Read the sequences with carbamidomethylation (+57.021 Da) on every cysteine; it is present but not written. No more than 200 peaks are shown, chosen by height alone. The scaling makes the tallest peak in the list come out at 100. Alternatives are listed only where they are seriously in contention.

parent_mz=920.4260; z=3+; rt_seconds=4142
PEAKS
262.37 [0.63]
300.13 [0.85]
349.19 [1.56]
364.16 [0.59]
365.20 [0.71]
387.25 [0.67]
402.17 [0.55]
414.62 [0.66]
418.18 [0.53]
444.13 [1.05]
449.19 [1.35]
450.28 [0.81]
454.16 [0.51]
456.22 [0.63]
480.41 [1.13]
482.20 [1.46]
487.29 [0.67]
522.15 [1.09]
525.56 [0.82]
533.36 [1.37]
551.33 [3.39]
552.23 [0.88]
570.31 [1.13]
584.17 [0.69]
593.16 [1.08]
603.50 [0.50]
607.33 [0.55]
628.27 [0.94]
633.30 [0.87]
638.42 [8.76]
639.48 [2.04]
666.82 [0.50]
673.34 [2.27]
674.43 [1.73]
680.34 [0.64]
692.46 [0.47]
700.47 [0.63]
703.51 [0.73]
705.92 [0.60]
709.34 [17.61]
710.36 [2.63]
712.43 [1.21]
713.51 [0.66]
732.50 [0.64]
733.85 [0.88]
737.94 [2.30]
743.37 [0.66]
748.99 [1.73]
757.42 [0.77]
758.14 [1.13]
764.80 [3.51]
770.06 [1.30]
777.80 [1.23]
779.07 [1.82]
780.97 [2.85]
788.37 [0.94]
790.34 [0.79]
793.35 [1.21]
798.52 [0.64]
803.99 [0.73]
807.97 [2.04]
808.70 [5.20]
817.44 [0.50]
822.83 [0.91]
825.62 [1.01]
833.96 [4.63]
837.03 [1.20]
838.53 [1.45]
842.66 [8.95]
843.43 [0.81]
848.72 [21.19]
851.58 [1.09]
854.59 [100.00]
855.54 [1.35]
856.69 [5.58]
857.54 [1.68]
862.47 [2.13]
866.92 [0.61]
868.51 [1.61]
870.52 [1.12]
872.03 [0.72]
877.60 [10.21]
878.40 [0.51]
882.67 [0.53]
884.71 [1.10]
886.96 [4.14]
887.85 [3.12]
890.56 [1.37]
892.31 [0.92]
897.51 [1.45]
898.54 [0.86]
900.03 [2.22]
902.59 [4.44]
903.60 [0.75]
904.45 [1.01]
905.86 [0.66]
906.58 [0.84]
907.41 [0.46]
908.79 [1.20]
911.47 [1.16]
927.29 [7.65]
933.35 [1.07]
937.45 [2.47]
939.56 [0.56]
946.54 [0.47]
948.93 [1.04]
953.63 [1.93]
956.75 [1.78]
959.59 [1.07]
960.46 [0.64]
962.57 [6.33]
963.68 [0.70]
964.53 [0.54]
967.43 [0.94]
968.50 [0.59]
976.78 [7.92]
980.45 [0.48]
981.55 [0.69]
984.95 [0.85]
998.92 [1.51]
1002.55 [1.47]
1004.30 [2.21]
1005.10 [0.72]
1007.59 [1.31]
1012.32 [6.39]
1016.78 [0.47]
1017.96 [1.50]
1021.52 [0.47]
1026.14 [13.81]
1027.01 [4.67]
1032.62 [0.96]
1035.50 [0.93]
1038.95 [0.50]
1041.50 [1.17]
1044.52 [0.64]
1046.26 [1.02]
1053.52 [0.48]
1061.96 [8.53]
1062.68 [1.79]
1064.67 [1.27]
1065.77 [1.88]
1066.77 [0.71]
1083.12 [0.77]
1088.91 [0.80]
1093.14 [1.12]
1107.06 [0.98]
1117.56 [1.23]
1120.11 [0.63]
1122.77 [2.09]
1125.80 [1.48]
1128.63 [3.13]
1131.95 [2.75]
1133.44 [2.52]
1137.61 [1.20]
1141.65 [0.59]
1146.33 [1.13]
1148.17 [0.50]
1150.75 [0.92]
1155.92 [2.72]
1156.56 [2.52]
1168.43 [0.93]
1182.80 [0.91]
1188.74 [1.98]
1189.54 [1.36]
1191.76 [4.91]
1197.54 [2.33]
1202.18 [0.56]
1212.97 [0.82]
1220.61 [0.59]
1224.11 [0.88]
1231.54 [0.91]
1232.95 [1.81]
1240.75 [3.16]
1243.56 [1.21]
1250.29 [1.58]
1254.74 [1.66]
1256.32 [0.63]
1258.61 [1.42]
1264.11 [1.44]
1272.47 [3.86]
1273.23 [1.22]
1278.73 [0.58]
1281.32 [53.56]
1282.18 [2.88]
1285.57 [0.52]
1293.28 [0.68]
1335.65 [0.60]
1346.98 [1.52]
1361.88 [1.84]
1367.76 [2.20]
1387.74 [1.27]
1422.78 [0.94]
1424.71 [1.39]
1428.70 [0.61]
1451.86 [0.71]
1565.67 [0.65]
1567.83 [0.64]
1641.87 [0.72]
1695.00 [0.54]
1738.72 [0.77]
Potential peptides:
1. VVPSDEEMAELHDLEQEVASTTSSR, very strong, 99%
Precursor error: -1.5 ppm
Share of listed intensity explained: 46%
Cleavages seen: 8 of 24
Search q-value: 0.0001
Observed mass: 2758.256 Da
Stretches of unproven order: P3-D5, E6-Q16, T22-R25
What each peak is:
- y5+, 551.33
- y6+ +S, 638.42
- y7+ +A, 709.34
- y8+ +V, 808.70
- y9+ +E, 937.45
- y20++, 1131.95
- y23++ +PSD, 1281.32
- y23+++, 854.59
- b17++, 976.78
- b18++ +V, 1026.14
- b19++ +A, 1061.96
- b21++ +ST, 1155.92
- y20-H2O++, 1122.77
- b23-H2O++, 1240.75
- y5+ M+1, 552.23
- y6+ M+1, 639.48
- y7+ M+1, 710.36

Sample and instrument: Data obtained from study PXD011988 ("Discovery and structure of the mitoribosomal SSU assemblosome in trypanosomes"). Species sampled: Trypanosoma brucei brucei TREU927. The sample: strain: TREU927; material: affinity-purified mitoribosomal small subunit assembly intermediate. Protease used: trypsin. Instrument: LTQ Orbitrap Elite. Fragment tolerance: 0.5 m/z.